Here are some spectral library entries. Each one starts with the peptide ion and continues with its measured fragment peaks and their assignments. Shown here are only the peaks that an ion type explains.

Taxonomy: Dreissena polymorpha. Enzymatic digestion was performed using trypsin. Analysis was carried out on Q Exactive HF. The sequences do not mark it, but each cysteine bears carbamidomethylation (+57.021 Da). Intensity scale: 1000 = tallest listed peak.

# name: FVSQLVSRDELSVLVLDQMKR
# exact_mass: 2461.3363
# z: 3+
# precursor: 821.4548
# mz | Int. | assignment
175.119 | 574 | y1
201.123 | 77 | int. LS
216.098 | 203 | int. SQ
219.149 | 1000 | a2
247.143 | 349 | b2
429.235 | 170 | int. ELSV
501.790 | 143 | y8++
562.314 | 621 | y4
581.299 | 214 | b10++
672.353 | 239 | b12-H2O++
672.846 | 167 | b12-NH3++
677.341 | 575 | y5
681.349 | 131 | b12++
790.427 | 915 | y6
889.494 | 966 | y7
944.508 | 204 | y16++
1001.062 | 132 | y17++
1002.581 | 771 | y8
1100.099 | 81 | y19-NH3++
1108.612 | 855 | y19++
1161.597 | 273 | b10
1188.684 | 255 | y10
1274.668 | 157 | b11
1343.676 | 243 | b12-H2O
1361.701 | 230 | b12
1460.761 | 290 | b13
$$$$
Assignment confidence: 0.99